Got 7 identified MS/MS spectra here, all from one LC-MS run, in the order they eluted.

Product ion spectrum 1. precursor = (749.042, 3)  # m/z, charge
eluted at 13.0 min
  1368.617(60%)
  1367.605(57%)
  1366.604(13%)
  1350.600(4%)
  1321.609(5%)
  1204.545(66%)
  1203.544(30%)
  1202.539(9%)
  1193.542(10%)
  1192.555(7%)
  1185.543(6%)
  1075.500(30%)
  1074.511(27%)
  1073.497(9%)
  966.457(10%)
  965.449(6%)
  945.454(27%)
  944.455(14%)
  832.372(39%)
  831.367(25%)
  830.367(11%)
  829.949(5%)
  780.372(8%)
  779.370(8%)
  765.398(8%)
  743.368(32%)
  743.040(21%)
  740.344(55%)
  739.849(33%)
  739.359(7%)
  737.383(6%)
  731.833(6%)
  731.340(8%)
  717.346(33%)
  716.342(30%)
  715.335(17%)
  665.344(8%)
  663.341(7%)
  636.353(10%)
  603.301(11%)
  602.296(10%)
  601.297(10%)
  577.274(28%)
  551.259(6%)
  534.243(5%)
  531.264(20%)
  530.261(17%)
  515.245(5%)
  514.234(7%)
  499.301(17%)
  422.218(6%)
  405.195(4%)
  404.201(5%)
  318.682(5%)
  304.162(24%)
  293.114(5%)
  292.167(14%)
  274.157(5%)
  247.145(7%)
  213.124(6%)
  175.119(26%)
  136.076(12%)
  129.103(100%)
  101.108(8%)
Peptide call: QEMAQKVYGTTEDKHPGVAR 90%
Theoretical neutral mass: 2244.0957 Da | Backbone bonds with an ion: 5 of 19 | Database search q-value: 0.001 | From protein: sulfate adenylyltransferase (SAMN02745219_03055, A0A1M6L4S9)
Peak labels: 743.368 = parent-NH3+++, 716.342 = b6+, 175.119 = y1+, 743.040 = parent-H2O+++, 499.301 = y5+, 136.076 = imm Y, 636.353 = y6+, 765.398 = y14++, 101.108 = imm K, 663.341 = y18+++, 318.682 = y6++

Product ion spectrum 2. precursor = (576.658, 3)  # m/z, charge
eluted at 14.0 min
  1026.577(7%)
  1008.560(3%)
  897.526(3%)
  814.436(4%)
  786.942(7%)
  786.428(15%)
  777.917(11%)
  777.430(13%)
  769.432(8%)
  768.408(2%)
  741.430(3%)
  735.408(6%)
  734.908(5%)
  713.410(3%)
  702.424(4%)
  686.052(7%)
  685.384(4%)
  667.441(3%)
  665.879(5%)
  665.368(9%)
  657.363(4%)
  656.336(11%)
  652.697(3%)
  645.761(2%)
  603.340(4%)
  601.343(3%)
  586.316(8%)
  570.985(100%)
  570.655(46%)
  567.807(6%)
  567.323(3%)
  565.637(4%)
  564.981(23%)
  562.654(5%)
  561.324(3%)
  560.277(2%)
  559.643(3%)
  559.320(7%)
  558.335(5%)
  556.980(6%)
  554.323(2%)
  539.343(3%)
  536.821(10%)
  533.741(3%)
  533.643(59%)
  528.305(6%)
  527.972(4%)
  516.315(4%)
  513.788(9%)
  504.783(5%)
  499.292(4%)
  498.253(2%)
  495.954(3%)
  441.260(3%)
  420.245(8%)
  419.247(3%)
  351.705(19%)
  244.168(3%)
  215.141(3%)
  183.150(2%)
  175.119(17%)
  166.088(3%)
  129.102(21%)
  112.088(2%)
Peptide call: ELRQELKEVSGQRR 99%
Theoretical neutral mass: 1726.9438 Da | Backbone bonds with an ion: 10 of 13 | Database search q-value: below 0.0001 | From protein: DNA-directed RNA polymerase subunit beta' (rpoC, A0A1M6LZ86)
Peak labels: 570.985 = parent-NH3+++, 570.655 = parent-H2O+++, 351.705 = y6++, 175.119 = y1+, 777.430 = b13++, 656.336 = b5+, 536.821 = y9++, 665.368 = y11++, 513.788 = b8++, 769.432 = b6+, 586.316 = y5-NH3+, 1026.577 = b8+, 735.408 = y12-NH3++ isotope, 528.305 = y9-NH3++, 734.908 = y12-NH3++, 504.783 = b8-H2O++, 603.340 = y5+, 814.436 = y7-NH3+, 685.384 = y6-NH3+, 516.315 = y4+, 499.292 = internal QELK, 741.430 = a6+, 601.343 = y10++, 897.526 = b7+, 495.954 = y12+++, 1008.560 = b8-H2O+, 215.141 = a2+, 554.323 = b9-H2O++, 112.088 = imm R-NH3

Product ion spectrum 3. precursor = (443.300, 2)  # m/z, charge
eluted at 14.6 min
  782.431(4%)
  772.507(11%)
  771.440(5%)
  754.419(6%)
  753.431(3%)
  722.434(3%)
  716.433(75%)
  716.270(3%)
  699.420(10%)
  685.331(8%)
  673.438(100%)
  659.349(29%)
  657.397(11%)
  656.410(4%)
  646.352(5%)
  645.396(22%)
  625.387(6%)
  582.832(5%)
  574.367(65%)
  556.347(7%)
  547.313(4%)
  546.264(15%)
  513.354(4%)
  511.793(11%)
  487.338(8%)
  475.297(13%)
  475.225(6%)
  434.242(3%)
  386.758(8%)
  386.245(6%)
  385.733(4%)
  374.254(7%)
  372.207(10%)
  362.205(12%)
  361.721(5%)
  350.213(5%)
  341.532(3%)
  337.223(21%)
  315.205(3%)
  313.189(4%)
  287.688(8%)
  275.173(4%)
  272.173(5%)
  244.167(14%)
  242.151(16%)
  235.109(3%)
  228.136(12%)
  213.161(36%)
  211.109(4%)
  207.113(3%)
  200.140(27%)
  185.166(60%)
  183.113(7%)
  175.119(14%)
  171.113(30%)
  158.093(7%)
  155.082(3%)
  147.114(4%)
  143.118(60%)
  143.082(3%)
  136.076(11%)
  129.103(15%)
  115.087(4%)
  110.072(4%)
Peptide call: LVVSIAKR 99%
Theoretical neutral mass: 884.5807 Da | Backbone bonds with an ion: 6 of 7 | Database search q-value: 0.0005
Peak labels: 673.438 = y6+, 574.367 = y5+, 185.166 = a2+, 213.161 = b2+, 200.140 = internal AK, 337.223 = y6++, 175.119 = y1+, 772.507 = y7+, 287.688 = y5++, 386.758 = y7++, 487.338 = y4+, 158.093 = y1-NH3+, 374.254 = y3+, 656.410 = y6-NH3+
Probable co-eluting peptide: AVAAVISGAK, 2+, precursor 443.77. Ions: 147.114 = y1+, 171.113 = b2+, 242.151 = b3+, 275.173 = y3+, 313.189 = b4+, 362.205 = y4+, 645.396 = y7+, 716.433 = y8+

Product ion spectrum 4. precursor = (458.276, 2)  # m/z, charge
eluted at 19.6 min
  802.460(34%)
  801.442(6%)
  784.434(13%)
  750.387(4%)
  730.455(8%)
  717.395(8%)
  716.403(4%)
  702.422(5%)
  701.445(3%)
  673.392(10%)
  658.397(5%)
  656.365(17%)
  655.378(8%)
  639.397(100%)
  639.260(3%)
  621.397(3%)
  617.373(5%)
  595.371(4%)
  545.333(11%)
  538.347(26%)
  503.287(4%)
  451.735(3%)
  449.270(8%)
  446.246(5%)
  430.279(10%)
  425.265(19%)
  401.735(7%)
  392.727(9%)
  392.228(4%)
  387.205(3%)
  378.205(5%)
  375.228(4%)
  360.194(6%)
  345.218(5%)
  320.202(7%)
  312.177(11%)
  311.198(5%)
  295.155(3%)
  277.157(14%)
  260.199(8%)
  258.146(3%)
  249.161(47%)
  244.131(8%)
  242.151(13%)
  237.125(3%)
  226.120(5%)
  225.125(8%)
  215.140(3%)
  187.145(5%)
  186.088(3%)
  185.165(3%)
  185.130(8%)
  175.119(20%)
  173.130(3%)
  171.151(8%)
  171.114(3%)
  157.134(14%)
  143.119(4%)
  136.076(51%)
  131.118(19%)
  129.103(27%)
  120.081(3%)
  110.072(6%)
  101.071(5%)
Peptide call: LYTLLHR 99%
Theoretical neutral mass: 914.5338 Da | Backbone bonds with an ion: 6 of 6 | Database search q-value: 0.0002 | From protein: Single-stranded-DNA-specific exonuclease RecJ (SAMN02745219_03269, A0A1M6LXP3)
Peak labels: 639.397 = y5+, 136.076 = imm Y, 249.161 = a2+, 802.460 = y6+, 538.347 = y4+, 175.119 = y1+, 425.265 = y3+, 277.157 = b2+, 312.177 = y2+, 392.727 = y6-H2O++, 449.270 = parent-H2O++, 320.202 = y5++, 401.735 = y6++, 360.194 = b3-H2O+, 110.072 = imm H, 378.205 = b3+, 311.198 = y5-H2O++, 187.145 = internal TL-CO, 295.155 = y2-NH3+, 215.140 = internal TL

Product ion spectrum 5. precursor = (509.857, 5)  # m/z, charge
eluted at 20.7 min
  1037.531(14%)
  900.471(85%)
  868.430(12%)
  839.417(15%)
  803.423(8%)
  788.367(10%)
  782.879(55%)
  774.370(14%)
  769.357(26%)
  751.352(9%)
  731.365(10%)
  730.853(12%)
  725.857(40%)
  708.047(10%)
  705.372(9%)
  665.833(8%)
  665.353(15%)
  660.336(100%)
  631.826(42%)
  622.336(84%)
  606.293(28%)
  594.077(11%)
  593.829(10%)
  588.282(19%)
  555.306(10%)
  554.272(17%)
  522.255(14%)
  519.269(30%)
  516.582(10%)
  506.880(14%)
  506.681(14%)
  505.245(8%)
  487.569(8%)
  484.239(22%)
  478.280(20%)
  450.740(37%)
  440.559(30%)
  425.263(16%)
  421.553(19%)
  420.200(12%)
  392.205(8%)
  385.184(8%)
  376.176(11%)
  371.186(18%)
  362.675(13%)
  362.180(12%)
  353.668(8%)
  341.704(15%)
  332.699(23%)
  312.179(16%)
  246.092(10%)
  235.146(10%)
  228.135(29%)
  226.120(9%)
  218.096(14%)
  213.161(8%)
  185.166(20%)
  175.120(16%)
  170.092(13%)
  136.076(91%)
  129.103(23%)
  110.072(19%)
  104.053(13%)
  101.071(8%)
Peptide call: M[+15.9949]KTQTYVLNMGPQHPSTHGVFR 99%
Theoretical neutral mass: 2544.2366 Da | Backbone bonds with an ion: 13 of 21 | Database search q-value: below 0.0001
Peak labels: 660.336 = y12++, 136.076 = imm Y, 900.471 = y8+, 782.879 = y14++, 631.826 = y11++, 725.857 = y13++, 450.740 = y8++, 519.269 = y9++, 440.559 = y12+++, 228.135 = internal LN, 606.293 = b5+, 769.357 = b6+, 484.239 = y13+++, 478.280 = y4+, 185.166 = internal VL-CO, 588.282 = b5-H2O+, 421.553 = y11+++, 110.072 = imm H, 175.120 = y1+, 839.417 = y15++, 522.255 = y14+++, 1037.531 = y9+, 218.096 = internal NM-CO, 774.370 = y14-NH3++, 104.053 = imm M, 868.430 = b7+, 420.200 = internal GPQH, 376.176 = b6-H2O++, 246.092 = internal NM, 751.352 = b6-H2O+, 226.120 = internal PQ, 101.071 = imm Q, 385.184 = b6++, 213.161 = internal VL, 803.423 = y7+, 505.245 = b4+

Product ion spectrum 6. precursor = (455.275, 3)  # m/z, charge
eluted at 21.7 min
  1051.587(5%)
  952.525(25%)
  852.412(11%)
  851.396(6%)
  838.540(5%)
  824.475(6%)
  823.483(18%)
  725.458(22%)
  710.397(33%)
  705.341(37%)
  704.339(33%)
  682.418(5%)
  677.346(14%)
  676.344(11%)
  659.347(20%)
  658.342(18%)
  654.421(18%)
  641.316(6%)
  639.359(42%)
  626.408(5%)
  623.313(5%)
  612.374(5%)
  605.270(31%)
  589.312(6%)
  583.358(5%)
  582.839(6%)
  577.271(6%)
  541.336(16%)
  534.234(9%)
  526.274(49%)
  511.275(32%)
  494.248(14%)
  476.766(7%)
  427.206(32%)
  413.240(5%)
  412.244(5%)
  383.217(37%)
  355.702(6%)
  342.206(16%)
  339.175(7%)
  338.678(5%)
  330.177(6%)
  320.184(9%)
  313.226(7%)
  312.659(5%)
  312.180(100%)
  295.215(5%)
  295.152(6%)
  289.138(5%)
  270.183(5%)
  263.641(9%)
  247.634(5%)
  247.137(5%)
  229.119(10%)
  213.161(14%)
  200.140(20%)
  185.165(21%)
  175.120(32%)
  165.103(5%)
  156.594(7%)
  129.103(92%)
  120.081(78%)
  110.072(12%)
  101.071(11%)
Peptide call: AKIVELALVDHR 99%
Theoretical neutral mass: 1362.7983 Da | Backbone bonds with an ion: 10 of 11 | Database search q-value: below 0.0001 | From protein: Predicted RNA-binding protein (SAMN02745219_00572, A0A1M6C2Q7)
Peak labels: 312.180 = y2+, 526.274 = y4+, 639.359 = y5+, 710.397 = y6+, 427.206 = y3+, 175.120 = y1+, 952.525 = y8+, 725.458 = b7+, 185.165 = internal IV-CO, 200.140 = b2+, 654.421 = b6+, 823.483 = y7+, 541.336 = b5+, 342.206 = internal IVE, 213.161 = internal IV, 110.072 = imm H, 229.119 = internal VE, 263.641 = y4++, 320.184 = y5++, 156.594 = y2++, 313.226 = b3+, 476.766 = y8++, 582.839 = y10++, 295.152 = y2-NH3+, 355.702 = y6++, 838.540 = b8+, 412.244 = y7++, 413.240 = internal VELA, 295.215 = b3-H2O+, 1051.587 = y9+

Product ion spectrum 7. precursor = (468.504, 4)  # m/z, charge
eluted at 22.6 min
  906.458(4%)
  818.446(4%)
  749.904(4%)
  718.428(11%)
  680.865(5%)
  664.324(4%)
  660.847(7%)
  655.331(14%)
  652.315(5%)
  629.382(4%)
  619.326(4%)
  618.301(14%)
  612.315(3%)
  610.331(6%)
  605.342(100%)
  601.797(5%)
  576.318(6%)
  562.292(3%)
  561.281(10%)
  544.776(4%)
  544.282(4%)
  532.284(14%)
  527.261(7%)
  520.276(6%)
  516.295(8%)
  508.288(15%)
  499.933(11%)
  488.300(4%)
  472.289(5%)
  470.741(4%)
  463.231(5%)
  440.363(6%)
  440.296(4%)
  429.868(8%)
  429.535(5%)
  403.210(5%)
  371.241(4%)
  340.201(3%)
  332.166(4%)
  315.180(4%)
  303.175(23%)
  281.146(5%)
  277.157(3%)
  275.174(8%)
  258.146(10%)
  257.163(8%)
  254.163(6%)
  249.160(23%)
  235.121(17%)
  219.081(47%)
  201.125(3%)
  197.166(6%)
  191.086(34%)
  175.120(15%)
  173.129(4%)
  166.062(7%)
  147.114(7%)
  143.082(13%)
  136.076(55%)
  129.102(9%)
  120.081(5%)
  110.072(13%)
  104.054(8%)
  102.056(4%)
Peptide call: YLPHVEIIELHHDQK 99%
Theoretical neutral mass: 1869.9737 Da | Backbone bonds with an ion: 9 of 14 | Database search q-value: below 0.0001 | From protein: 4-hydroxy-tetrahydrodipicolinate reductase (dapB, A0A1M6B6A5)
Peak labels: 136.076 = imm Y, 249.160 = a2+, 532.284 = y13+++, 110.072 = imm H, 499.933 = y12+++, 258.146 = y2-NH3+, 129.102 = y1-H2O+, 257.163 = y2-H2O+, 275.174 = y2+, 147.114 = y1+, 527.261 = y4+, 610.331 = b5+, 576.318 = internal PHVEI, 680.865 = y11++, 463.231 = internal PHVE, 906.458 = y7+, 664.324 = y5+, 102.056 = imm E, 277.157 = b2+

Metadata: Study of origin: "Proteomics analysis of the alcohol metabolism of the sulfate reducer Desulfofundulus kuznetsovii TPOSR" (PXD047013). This sample is of Desulfofundulus sp. TPOSR origin. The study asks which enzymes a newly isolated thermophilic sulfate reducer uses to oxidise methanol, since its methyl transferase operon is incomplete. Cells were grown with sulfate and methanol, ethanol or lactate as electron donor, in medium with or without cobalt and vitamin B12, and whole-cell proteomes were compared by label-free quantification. Sample conditions: strain: TPOSR (DSM 110707); genome: GCF_011393055.1; material: cells; treatment: lactate (20 mM) as electron donor; time: mid-exponential phase. The enzyme used for digestion was trypsin. Instrument: Orbitrap Exploris 480, HCD.